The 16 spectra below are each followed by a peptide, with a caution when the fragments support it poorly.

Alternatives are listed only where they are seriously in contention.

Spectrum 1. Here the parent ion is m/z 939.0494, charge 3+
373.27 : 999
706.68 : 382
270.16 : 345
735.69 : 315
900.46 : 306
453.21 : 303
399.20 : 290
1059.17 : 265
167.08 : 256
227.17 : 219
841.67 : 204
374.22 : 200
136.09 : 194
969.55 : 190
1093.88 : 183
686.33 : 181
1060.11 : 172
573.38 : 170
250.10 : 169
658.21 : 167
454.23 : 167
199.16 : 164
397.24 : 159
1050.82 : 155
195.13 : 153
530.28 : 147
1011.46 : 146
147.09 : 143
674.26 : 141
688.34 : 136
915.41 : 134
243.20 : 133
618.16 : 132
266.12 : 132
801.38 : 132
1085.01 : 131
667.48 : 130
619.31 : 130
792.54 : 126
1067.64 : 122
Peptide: no peptide assigned

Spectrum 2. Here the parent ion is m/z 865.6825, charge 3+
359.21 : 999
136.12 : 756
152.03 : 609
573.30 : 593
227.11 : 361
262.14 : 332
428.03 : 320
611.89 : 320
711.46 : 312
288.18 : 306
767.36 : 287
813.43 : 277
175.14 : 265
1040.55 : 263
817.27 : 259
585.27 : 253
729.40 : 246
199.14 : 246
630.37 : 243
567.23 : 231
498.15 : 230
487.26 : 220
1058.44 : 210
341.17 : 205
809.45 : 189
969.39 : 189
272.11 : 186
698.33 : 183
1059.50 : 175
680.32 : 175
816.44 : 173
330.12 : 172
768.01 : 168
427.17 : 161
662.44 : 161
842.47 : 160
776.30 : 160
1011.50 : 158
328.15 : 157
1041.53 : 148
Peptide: unassigned

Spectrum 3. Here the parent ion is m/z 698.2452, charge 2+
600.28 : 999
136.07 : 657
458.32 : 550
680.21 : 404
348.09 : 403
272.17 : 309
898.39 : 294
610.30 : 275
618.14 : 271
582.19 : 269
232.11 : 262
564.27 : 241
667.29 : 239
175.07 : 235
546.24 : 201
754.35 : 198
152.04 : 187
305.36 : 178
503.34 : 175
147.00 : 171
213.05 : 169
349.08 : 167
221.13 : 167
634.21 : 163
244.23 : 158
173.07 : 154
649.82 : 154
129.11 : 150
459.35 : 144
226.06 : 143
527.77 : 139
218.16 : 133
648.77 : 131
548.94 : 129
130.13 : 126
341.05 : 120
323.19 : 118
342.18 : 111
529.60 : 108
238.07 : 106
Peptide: not identified

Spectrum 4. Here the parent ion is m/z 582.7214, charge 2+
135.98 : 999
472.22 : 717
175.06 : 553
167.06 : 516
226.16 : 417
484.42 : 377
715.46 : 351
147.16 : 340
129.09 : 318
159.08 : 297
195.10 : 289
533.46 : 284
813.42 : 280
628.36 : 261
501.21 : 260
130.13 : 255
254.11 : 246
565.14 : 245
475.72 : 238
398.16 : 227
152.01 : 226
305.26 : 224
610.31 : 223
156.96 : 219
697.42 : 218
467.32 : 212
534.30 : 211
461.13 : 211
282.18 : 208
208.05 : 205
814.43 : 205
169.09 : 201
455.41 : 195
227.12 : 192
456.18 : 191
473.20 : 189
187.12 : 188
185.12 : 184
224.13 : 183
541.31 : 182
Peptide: SS[Phospho]PSSS[Phospho]PSLR
Est. probability: 0.75
Lower-ranked matches: S[Phospho]SPSSS[Phospho]PSLR (confidence 0.20)
Peak annotations for the leading candidate: 156.96 [b2-H3PO4], 175.06 [y1], 254.11 [b3-H3PO4], 472.22 [y4], 473.20 [y4 M+1], 541.31 [y5-H3PO4], 628.36 [y6-H3PO4], 715.46 [y7-H3PO4], 813.42 [y7]

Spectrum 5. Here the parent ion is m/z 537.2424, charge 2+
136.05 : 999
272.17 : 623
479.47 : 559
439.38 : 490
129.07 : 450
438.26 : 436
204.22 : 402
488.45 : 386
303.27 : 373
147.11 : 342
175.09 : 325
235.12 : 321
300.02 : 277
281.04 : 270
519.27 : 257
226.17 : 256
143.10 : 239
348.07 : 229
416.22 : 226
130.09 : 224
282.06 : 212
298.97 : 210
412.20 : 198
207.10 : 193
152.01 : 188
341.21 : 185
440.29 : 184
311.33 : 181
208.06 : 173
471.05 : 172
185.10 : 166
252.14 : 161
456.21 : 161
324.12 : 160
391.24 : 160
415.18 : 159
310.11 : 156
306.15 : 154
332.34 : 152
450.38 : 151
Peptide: QPS[Phospho]PQPSPR
Est. probability: 0.75
Lower-ranked matches: QPSPQPS[Phospho]PR (confidence 0.25)
Peak annotations for the leading candidate: 175.09 [y1], 226.17 [b2], 272.17 [y2], 341.21 [y3-H2O or y6++], 456.21 [y4], 488.45 [parent-H3PO4++]

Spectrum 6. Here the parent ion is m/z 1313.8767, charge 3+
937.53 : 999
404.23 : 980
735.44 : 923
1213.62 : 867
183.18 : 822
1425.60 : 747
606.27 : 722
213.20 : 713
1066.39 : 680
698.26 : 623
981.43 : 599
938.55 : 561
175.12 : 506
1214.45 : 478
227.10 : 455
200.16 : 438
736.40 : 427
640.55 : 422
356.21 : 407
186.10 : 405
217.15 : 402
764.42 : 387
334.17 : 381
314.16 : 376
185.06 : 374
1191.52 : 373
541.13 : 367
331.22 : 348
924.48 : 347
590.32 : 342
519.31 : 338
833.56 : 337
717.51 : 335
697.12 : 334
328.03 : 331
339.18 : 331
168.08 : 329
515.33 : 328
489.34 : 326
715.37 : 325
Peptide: unassigned

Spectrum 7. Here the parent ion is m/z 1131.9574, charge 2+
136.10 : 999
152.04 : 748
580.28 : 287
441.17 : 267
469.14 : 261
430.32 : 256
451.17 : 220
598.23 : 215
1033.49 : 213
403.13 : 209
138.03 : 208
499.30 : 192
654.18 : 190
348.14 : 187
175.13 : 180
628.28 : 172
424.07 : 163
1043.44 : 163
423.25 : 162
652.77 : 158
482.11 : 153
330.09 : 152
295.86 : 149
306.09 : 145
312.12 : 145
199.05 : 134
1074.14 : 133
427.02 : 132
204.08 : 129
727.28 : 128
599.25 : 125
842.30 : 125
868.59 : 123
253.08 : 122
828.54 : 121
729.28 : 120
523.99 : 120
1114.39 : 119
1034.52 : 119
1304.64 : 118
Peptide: no reliable match

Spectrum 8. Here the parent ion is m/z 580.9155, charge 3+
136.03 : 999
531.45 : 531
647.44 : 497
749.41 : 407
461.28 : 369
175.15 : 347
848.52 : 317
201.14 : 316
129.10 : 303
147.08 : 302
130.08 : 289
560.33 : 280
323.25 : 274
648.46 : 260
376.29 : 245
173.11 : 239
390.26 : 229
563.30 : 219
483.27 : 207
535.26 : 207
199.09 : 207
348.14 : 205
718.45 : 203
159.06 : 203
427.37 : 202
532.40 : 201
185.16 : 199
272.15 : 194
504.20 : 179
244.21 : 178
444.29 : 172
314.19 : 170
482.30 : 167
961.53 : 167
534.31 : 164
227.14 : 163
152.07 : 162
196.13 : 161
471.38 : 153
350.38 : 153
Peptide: no confident match

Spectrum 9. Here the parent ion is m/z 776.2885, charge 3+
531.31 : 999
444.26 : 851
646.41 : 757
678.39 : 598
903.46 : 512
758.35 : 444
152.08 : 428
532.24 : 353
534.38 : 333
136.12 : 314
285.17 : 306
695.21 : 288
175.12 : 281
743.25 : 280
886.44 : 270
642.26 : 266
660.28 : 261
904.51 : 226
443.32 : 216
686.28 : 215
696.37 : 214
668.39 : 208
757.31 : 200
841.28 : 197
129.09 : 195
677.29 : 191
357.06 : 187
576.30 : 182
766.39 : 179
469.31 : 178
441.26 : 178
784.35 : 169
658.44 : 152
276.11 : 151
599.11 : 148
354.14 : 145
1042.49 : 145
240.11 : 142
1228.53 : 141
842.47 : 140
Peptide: RQS[Phospho]SSSAGDS[Phospho]DGEQEDSPATR
Est. probability: 0.30
Lower-ranked matches: RQSS[Phospho]SSAGDS[Phospho]DGEQEDSPATR (confidence 0.15); RQSSS[Phospho]SAGDS[Phospho]DGEQEDSPATR (confidence 0.10); RQS[Phospho]SS[Phospho]SAGDSDGEQEDSPATR (confidence 0.10); other (confidence 0.35)
Peak annotations for the leading candidate: 129.09 [a1], 175.12 [y1], 276.11 [y2], 285.17 [b2], 354.14 [b3-H3PO4], 357.06 [b6++], 441.26 [b4-H3PO4], 444.26 [y4], 531.31 [y5], 532.24 [y5 M+1], 599.11 [b12-H3PO4++], 646.41 [y6], 677.29 [y12-H2O++], 686.28 [b7-H3PO4 or y12++], 695.21 [b6-H2O], 757.31 [y7-H2O], 758.35 [y7-NH3], 766.39 [b7-H2O], 784.35 [b7], 841.28 [b8 or b15++], 903.46 [y8], 904.51 [y8 M+1]

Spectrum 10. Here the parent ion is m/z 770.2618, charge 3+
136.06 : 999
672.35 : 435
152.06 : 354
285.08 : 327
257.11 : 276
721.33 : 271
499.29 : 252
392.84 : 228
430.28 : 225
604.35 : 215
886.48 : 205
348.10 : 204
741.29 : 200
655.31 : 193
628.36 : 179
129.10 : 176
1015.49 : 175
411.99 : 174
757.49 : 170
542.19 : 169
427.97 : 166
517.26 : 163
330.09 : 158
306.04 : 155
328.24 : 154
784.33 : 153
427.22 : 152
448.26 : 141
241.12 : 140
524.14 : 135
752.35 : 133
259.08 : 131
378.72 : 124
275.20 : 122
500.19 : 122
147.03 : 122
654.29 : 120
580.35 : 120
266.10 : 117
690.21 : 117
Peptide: HFYS[Phospho]SS[Phospho]ES[Phospho]EEEEESHKK
Est. probability: 0.45
Lower-ranked matches: HFYS[Phospho]S[Phospho]S[Phospho]ESEEEEESHKK (confidence 0.20); HFYS[Phospho]S[Phospho]SES[Phospho]EEEEESHKK (confidence 0.20); HFYSS[Phospho]S[Phospho]ES[Phospho]EEEEESHKK (confidence 0.15)
Peak annotations for the leading candidate: 129.10 [y1-H2O], 136.06 [Imm-Y], 147.03 [y1], 257.11 [a2], 259.08 [b4-H3PO4++], 275.20 [y2], 285.08 [b2], 430.28 [b3-H2O], 448.26 [b3], 499.29 [y4], 517.26 [b4-H3PO4], 604.35 [b5-H3PO4], 628.36 [y5], 757.49 [y6], 886.48 [y7], 1015.49 [y8]

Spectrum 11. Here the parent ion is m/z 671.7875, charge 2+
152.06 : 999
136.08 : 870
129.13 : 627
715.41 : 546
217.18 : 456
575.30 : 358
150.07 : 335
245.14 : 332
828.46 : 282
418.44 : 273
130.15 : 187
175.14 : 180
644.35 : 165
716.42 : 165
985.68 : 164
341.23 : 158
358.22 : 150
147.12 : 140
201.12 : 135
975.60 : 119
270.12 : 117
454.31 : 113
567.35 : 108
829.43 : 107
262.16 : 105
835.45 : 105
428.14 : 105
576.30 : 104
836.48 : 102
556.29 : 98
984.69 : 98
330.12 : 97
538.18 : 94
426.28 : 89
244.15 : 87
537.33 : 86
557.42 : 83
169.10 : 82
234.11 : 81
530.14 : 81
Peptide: GDPFLAS[Phospho]PTSDR
Est. probability: 0.99
Lower-ranked matches: none
Peak annotations: 175.14 [y1], 270.12 [b3], 358.22 [y7-H3PO4++], 530.14 [b5], 575.30 [y5], 576.30 [y5 M+1], 644.35 [y6-H3PO4], 715.41 [y7-H3PO4], 716.42 [y7-H3PO4 M+1], 828.46 [y8-H3PO4], 829.43 [y8-H3PO4 M+1], 975.60 [y9-H3PO4]

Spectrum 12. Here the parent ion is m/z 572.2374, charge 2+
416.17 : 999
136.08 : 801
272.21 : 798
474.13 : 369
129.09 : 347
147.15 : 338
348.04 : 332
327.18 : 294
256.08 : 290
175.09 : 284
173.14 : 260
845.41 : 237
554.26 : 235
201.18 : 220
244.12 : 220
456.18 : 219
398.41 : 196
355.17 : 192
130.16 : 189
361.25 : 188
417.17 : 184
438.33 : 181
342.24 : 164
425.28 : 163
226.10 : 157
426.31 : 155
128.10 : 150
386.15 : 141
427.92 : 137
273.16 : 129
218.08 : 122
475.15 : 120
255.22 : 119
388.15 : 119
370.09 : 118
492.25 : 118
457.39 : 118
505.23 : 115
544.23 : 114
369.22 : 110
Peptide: none found

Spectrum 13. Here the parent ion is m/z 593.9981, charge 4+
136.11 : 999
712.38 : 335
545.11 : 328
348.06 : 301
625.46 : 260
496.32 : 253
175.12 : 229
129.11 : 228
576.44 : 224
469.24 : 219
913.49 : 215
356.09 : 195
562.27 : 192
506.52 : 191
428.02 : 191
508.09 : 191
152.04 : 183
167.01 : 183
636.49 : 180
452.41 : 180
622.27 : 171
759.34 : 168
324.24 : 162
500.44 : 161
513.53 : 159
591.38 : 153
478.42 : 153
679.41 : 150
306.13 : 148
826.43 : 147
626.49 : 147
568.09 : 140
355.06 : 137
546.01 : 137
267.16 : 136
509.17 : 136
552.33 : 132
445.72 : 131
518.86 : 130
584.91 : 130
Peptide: S[Phospho]PKES[Phospho]PAHEVTHSNSGVYMR
Est. probability: 0.90
Lower-ranked matches: S[Phospho]PKESPAHEVT[Phospho]HSNSGVYMR (confidence 0.05)
Peak annotations for the leading candidate: 136.11 [Imm-Y], 167.01 [b2-H3PO4], 175.12 [y1], 306.13 [y2], 469.24 [y3], 506.52 [y13+++], 513.53 [b9-H3PO4++], 562.27 [b9++ or y15+++], 576.44 [y10++], 625.46 [y5], 712.38 [y6], 759.34 [b7-H3PO4 or y13++], 826.43 [y7], 913.49 [y8]

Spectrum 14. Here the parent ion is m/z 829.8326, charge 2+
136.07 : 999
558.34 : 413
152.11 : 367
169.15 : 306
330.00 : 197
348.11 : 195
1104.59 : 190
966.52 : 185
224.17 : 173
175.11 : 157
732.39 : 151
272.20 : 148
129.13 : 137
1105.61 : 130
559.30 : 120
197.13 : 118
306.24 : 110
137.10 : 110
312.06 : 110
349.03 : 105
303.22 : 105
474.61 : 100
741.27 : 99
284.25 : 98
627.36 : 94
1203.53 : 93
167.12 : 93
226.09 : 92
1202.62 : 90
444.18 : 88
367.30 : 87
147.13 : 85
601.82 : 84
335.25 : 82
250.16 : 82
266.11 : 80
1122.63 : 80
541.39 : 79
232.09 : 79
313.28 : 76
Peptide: GSPVSS[Phospho]PQNS[Phospho]PGTQR
Est. probability: 0.45
Lower-ranked matches: GS[Phospho]PVSSPQNS[Phospho]PGTQR (confidence 0.30); GSPVS[Phospho]SPQNS[Phospho]PGTQR (confidence 0.15)
Peak annotations for the leading candidate: 175.11 [y1], 224.17 [b3-H2O], 303.22 [y2], 444.18 [y4-NH3], 541.39 [y5-NH3], 558.34 [y5], 559.30 [y5 M+1], 627.36 [y6-H3PO4], 741.27 [y7-H3PO4], 966.52 [y9-H3PO4]

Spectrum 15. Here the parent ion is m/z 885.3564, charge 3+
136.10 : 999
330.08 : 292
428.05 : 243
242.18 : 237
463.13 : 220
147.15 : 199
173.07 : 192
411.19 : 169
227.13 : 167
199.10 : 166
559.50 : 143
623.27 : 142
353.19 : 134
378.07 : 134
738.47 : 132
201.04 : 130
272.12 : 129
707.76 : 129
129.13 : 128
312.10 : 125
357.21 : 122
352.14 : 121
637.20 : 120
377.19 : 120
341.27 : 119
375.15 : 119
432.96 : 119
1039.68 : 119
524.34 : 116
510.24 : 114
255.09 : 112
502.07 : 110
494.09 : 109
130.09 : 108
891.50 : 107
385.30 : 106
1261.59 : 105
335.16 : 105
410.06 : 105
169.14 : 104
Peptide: unknown

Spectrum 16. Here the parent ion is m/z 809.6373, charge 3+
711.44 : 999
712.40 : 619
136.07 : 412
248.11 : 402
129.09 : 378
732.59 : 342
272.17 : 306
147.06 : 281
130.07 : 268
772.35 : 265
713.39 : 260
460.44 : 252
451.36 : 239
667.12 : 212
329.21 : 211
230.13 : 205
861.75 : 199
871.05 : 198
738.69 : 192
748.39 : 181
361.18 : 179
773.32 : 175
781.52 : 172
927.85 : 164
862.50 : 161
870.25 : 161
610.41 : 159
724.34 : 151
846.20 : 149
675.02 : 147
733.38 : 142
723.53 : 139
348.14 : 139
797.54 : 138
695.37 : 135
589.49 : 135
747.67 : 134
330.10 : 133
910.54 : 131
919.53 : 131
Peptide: not identified

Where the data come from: Species sampled: Mus musculus. The mass spectrometer used for acquisition was Orbitrap Fusion Lumos. Low-resolution MS/MS; allow 0.5 m/z on fragment masses.